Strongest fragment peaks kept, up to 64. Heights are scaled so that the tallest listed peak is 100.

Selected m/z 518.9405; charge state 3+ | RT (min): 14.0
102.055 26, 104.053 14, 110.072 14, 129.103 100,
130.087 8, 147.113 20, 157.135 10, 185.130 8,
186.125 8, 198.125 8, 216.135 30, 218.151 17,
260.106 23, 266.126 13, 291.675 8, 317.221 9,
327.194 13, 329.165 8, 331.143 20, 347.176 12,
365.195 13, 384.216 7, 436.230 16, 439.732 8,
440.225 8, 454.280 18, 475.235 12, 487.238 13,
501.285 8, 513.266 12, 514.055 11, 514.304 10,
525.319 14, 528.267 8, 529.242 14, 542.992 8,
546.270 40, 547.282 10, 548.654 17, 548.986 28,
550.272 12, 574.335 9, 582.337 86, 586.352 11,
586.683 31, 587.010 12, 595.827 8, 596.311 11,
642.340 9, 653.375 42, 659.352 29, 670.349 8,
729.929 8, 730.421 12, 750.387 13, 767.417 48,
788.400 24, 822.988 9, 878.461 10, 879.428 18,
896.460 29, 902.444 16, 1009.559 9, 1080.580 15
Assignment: SKMQALENAGAHVAK - 99%
Formula: C65H111N21O21S
Calculated monoisotopic mass: 1553.7984 Da
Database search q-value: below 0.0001
Protein's organism: Methanococcus maripaludis
Neutral mass: 1553.800 Da
Residues whose order the peaks leave open: S1-K2
Matched peaks: y1 (147.11); y2 (218.15); y3 (317.22); y4 (454.28); y5 (525.32); y6 (582.34); y6²⁺ (291.68); y7 (653.38); y7²⁺ (327.19); y8 (767.42); y8²⁺ (384.22); y9 (896.46); y10 (1009.56); y11 (1080.58); y13²⁺ (670.35); b2 (216.14); b3 (347.18); b4 (475.24); b5 (546.27); b6 (659.35); b7 (788.40); b8 (902.44); b9²⁺ (487.24); y1-H2O (129.10); y1-NH3 (130.09); y8-NH3 (750.39); y9-H2O (878.46); y9-NH3 (879.43); y9-H2O²⁺ (439.73); y9-NH3²⁺ (440.23); y12-H2O²⁺ (595.83); y12-NH3²⁺ (596.31); b2-H2O (198.13); b3-H2O (329.17); b5-H2O (528.27); b5-NH3 (529.24); b6-NH3 (642.34); precursor-NH3³⁺ (513.27); internal-AL-CO (157.14); internal-AL (185.13); internal-MQ (260.11); internal-GAH (266.13); internal-MQA (331.14); internal-GAHV (365.20); immonium E (102.06); immonium M (104.05); immonium H (110.07)

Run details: Organisms in this study: Nitratidesulfovibrio vulgaris str. Hildenborough and Methanococcus maripaludis S2. Digestion: trypsin. Acquisition details: instrument Orbitrap Exploris 480, fragmentation HCD.